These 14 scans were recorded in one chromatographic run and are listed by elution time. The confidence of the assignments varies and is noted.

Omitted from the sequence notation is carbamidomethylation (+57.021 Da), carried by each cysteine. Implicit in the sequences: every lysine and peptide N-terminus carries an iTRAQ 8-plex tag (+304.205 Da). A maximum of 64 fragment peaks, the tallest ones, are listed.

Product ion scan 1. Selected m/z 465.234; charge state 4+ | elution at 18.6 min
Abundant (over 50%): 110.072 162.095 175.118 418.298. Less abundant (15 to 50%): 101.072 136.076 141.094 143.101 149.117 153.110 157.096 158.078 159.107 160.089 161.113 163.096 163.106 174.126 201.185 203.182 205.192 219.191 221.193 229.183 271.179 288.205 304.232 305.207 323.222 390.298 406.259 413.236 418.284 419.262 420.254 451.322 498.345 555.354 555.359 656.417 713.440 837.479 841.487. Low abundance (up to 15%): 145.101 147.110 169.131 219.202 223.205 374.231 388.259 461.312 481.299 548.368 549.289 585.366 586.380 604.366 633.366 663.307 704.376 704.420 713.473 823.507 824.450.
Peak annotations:
175.118 y1
633.366 y5
419.262 b1
101.072 Q immonium
110.072 H immonium
136.076 Y immonium
Sequence: NEDYEQAAAHIHR
Probability: 45%
Measured neutral mass: 1856.907 Da

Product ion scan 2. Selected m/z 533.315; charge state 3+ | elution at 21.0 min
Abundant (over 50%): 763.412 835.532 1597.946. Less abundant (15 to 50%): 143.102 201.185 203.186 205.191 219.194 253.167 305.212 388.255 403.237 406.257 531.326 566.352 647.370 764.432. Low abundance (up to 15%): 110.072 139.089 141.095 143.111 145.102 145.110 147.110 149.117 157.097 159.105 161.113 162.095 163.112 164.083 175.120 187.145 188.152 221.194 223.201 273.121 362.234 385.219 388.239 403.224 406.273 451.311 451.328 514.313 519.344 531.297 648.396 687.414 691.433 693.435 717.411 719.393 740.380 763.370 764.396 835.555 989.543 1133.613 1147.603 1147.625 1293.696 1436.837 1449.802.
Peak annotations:
451.311 y1
566.352 y2
835.532 y4
406.257 b1
519.344 b2
648.396 b3
763.412 b4
1147.625 b7
531.297 y6-18^2+
1597.946 precursor
385.219 internal DLR
305.212 cleaved tag
Sequence: TIEDLRDK
Probability: 99%
Modifications: only the fixed ones; Bonds covered: 6 of 7; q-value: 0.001; Protein's organism: Felis catus; Measured neutral mass: 1596.923 Da; Residues the ladder does not order: L5-R6

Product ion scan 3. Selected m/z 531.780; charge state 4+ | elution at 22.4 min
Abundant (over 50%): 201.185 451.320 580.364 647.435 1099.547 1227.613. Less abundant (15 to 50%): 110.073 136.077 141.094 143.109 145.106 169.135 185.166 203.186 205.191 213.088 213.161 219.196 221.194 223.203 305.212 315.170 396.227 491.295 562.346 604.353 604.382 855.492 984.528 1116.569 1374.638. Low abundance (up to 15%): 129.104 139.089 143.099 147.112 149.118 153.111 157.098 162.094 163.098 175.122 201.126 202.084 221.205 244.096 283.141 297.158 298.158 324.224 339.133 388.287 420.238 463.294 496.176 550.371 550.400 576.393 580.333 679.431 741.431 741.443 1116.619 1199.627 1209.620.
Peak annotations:
451.320 y1
580.364 y2
679.431 y3
491.295 b1
604.382 b2
741.431 b3
855.492 b4
984.528 b5
1099.547 b6
1227.613 b7
1374.638 b8
562.346 y2-18
463.294 a1
110.073 H immonium
305.212 cleaved tag
Sequence: WLHNEDQM[Oxidation]AVEK
Probability: 99%
Modifications: oxidation on M8; Bonds covered: 11 of 11; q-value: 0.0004; Protein's organism: Felis catus; Measured neutral mass: 2123.091 Da; Residues the ladder does not order: none

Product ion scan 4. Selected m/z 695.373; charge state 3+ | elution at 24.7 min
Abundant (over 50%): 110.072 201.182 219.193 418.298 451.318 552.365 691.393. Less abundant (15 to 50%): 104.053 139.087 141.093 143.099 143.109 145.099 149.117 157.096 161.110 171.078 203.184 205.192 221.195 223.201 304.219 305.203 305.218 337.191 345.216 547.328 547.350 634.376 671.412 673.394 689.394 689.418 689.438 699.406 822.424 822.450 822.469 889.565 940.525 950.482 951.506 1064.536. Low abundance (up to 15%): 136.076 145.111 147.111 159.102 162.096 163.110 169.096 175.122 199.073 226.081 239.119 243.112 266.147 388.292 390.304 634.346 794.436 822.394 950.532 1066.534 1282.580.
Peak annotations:
451.318 y1
552.365 y2
689.418 y3
345.216 y3^2+
418.298 b1
634.376 b3
691.393 b4
822.424 b5
950.482 b6
1064.536 b7
671.412 y3-18
390.304 a1
794.436 a5
104.053 M immonium
110.072 H immonium
Sequence: LESGMQNMSIHTK
Probability: 99%
Modifications: only the fixed ones; Bonds covered: 9 of 12; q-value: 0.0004; Measured neutral mass: 2083.097 Da; Residues the ladder does not order: E2-S3, M8-I10

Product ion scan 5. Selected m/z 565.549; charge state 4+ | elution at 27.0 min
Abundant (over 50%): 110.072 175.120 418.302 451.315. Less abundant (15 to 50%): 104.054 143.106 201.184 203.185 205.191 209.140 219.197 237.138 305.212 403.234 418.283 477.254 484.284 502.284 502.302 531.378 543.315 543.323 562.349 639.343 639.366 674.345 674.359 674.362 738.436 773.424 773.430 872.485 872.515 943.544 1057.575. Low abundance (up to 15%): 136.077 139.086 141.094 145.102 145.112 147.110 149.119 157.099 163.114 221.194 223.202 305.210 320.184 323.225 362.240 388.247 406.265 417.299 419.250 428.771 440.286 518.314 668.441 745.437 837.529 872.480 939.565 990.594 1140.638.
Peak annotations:
451.315 y1
406.265 b1
543.323 b2
674.359 b3
773.430 b4
872.485 b5
943.544 b6
1057.575 b7
562.349 y2-17
477.254 y5-17^2+
745.437 a4
104.054 M immonium
110.072 H immonium
305.212 cleaved tag
Sequence: THMVVANTMEDFQK
Probability: 99%
Modifications: only the fixed ones; Bonds covered: 8 of 13; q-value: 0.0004; Protein's organism: Felis catus; Measured neutral mass: 2258.167 Da; Residues the ladder does not order: T8-Q13

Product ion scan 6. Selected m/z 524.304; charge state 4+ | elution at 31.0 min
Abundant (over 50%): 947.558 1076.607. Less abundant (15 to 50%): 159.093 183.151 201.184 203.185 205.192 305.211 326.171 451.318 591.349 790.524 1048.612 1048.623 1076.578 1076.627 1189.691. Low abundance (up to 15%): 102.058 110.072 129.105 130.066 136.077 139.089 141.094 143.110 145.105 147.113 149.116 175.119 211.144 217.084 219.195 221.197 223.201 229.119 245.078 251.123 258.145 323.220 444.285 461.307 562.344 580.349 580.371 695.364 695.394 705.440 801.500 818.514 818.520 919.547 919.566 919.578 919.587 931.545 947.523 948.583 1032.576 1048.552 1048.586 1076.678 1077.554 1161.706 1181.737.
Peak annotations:
451.318 y1
580.371 y2
695.394 y3
461.307 b1
705.440 b3
818.520 b4
947.558 b5
1076.607 b6
1189.691 b7
562.344 y2-18
591.349 b2-17
801.500 b4-17
790.524 a4
919.566 a5
1048.612 a6
326.171 internal PLD
305.211 cleaved tag
Sequence: RFPLEEIPLDEK
Probability: 99%
Modifications: only the fixed ones; Bonds covered: 9 of 11; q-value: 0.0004; Protein's organism: Felis catus; Measured neutral mass: 2093.187 Da; Residues the ladder does not order: F2-P3, P8-L9

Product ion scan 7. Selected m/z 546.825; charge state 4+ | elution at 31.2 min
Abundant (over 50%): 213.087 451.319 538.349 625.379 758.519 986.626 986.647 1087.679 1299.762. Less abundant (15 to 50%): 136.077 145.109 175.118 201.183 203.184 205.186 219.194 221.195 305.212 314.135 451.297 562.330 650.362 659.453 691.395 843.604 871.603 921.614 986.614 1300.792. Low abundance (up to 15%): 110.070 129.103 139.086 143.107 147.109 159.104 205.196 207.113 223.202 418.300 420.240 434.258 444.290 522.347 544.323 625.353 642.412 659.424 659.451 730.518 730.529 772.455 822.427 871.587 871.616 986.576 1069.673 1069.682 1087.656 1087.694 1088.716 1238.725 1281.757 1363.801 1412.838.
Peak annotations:
451.319 y1
538.349 y2
625.379 y3
772.455 y4
659.451 b3
758.519 b4
871.603 b5
986.626 b6
1087.679 b7
1299.762 b9
1412.838 b10
1069.673 b7-18
1281.757 b9-18
730.529 a4
843.604 a5
213.087 internal PD
314.135 internal DTP
305.212 cleaved tag
Sequence: RVVVIDTPDLFSSK
Probability: 99%
Modifications: only the fixed ones; Bonds covered: 10 of 13; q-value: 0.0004; Protein's organism: Felis catus; Measured neutral mass: 2183.271 Da; Residues the ladder does not order: R1-V3, P8-D9

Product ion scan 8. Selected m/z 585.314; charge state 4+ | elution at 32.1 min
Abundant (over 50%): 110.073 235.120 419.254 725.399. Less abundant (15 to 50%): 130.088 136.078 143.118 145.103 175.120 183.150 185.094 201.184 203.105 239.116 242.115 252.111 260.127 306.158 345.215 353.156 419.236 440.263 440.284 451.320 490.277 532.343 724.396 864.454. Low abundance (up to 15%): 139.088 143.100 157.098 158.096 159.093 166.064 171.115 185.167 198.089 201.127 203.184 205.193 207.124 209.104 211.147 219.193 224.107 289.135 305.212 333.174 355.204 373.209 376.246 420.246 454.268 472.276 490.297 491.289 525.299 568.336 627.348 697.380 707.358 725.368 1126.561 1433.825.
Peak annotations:
175.120 y1
864.454 y8
419.254 b1
532.343 b2
110.073 H immonium
305.212 cleaved tag
Sequence: NIHINDNVLHSAFEVGVR
Probability: 45%
Measured neutral mass: 2337.227 Da

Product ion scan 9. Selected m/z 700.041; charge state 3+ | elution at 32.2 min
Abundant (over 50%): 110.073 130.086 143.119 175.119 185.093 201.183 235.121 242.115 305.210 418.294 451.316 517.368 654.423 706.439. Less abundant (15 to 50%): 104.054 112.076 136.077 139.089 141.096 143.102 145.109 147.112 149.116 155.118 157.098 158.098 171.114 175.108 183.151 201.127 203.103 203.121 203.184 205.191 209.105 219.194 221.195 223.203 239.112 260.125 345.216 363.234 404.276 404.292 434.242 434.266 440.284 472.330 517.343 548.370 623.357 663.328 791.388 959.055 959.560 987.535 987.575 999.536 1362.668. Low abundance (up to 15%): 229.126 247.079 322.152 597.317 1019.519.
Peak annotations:
451.316 y1
623.357 y3
791.388 y11^2+
418.294 b1
517.368 b2
654.423 b3
363.234 b4^2+
987.575 b6
1362.668 b9
959.560 a6
104.054 M immonium
110.073 H immonium
305.210 cleaved tag
Sequence: IVHAFDMEDLGDK
Probability: 99%
Modifications: only the fixed ones; Bonds covered: 8 of 12; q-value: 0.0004; Protein's organism: Felis catus; Measured neutral mass: 2097.101 Da; Residues the ladder does not order: F5-D6, M7-D9, G11-D12

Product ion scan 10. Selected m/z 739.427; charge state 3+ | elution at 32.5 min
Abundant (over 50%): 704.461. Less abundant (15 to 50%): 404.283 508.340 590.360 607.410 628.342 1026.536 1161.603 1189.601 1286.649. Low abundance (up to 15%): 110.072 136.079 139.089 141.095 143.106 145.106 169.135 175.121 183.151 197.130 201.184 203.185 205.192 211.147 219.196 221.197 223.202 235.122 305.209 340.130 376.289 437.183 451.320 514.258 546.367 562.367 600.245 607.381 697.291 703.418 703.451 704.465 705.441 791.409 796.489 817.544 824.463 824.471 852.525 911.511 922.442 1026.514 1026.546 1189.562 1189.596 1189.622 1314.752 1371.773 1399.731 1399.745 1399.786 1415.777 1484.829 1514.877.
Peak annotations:
451.320 y1
508.340 y2
607.410 y3
704.461 y4
817.544 y5
404.283 b1
590.360 b2
824.471 b4
911.511 b5
1026.536 b6
1189.596 b7
1286.649 b8
1399.731 b9
376.289 a1
562.367 a2
1161.603 a7
169.135 internal PV-28
197.130 internal PV
235.122 internal PH
600.245 internal PHSDY
697.291 internal PHSDYP
110.072 H immonium
136.079 Y immonium
Sequence: VWPHSDYPLIPVGK
Probability: 99%
Modifications: only the fixed ones; Bonds covered: 12 of 13; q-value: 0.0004; Protein's organism: Felis catus; Measured neutral mass: 2215.259 Da; Residues the ladder does not order: P3-H4

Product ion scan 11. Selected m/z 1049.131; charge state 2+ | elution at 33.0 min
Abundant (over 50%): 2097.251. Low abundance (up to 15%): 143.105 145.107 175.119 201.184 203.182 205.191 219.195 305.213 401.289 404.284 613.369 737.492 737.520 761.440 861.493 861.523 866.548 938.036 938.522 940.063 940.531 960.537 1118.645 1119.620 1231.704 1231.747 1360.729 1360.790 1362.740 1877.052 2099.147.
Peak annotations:
175.119 y1
401.289 y3
613.369 y5
861.493 y7
960.537 y8
1231.704 y11
1360.729 y12
737.520 b1
866.548 b2
2097.251 precursor
305.213 cleaved tag
Sequence: KELSAVTFPDIIR
Probability: 90%
Modifications: only the fixed ones; Bonds covered: 7 of 12; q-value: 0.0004; Protein's organism: Felis catus; Measured neutral mass: 2096.247 Da; Residues the ladder does not order: L3-A5, T7-F8, P9-D10

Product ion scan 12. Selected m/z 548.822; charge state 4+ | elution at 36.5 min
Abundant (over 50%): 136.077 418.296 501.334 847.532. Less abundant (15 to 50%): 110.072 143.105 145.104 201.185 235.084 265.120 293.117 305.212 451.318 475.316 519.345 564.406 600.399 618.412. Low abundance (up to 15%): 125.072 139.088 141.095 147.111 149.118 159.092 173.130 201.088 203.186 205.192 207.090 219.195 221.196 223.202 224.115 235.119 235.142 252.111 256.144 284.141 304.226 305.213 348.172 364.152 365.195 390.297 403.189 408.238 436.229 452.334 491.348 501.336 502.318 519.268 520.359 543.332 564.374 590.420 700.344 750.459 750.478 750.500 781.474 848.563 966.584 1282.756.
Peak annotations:
451.318 y1
564.406 y2
750.478 y3
847.532 y4
1282.756 y8
418.296 b1
519.345 b2
618.412 b3
781.474 b4
501.334 b2-18
600.399 b3-18
390.297 a1
491.348 a2
590.420 a3
201.088 internal EA
224.115 internal NH-28
235.119 internal HP
252.111 internal NH
256.144 internal PW-28
284.141 internal PW
364.152 internal YEA
365.195 internal LNH
436.229 internal ALNH
110.072 H immonium
136.077 Y immonium
159.092 W immonium
305.212 cleaved tag
Sequence: ITVYEALNHPWLK
Probability: 99%
Modifications: only the fixed ones; Bonds covered: 9 of 12; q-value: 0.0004; Protein's organism: Felis catus; Measured neutral mass: 2191.259 Da; Residues the ladder does not order: A6-H9

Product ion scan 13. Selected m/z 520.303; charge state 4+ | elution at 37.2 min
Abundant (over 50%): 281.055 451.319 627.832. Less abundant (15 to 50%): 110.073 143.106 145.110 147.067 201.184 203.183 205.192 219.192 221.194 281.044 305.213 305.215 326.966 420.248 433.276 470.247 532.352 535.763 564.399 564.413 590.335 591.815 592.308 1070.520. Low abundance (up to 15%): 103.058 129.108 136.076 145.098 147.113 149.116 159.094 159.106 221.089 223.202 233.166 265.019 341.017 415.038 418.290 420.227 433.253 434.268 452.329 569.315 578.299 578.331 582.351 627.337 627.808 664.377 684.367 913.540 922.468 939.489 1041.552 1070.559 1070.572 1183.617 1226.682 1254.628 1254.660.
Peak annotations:
451.319 y1
564.399 y2
939.489 b5
470.247 b5^2+
1070.520 b6
535.763 b6^2+
1183.617 b7
592.308 b7^2+
1254.660 b8
627.832 b8^2+
684.367 b9^2+
664.377 b3-17
922.468 b5-17
136.076 Y immonium
305.213 cleaved tag
Sequence: YGREEMLALFLK
Probability: 99%
Modifications: only the fixed ones; Bonds covered: 7 of 11; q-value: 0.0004; Protein's organism: Felis catus; Measured neutral mass: 2077.183 Da; Residues the ladder does not order: Y1-E5

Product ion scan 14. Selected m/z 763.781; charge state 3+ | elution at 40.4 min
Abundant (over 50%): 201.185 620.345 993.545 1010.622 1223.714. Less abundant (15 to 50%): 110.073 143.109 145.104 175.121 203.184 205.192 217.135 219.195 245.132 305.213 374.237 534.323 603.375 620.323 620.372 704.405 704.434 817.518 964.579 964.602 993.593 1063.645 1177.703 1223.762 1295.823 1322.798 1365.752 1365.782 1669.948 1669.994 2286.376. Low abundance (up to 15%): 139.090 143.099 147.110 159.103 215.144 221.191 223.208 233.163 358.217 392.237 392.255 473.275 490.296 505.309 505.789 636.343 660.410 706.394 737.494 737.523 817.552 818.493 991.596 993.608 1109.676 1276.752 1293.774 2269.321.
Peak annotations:
175.121 y1
636.343 y5
993.545 y8
1669.994 y11
392.237 b1
620.345 b3
704.434 y9-18^2+
818.493 b9-18^2+
305.213 cleaved tag
Sequence: SLDPFKPFIIFSNR
Probability: 90%
Modifications: only the fixed ones; Bonds covered: 5 of 13; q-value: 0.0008; Protein's organism: Felis catus; Measured neutral mass: 2288.321 Da; Residues the ladder does not order: L2-D3, P4-K6, P7-I9, I10-N13
Likely co-fragmented peptide: KGTDVNVFITILTTR/3 at m/z 762.79, with y4 490.296, y5 603.375, y8 964.579, y9 1063.645, b5 1109.676, b6 1223.714, y11 1276.752

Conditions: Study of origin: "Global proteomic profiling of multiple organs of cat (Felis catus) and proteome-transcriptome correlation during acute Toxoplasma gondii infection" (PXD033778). Taxon: Felis catus. Tissue lysed in urea/thiourea, trypsin digestion, 8-plex iTRAQ labelling, SCX into 20 fractions, nanoLC on C18, TripleTOF 5600 data-dependent acquisition. The sample: time: 7 days post-infection. The sample was digested using trypsin. The experiment used TripleTOF 5600 as its mass spectrometer.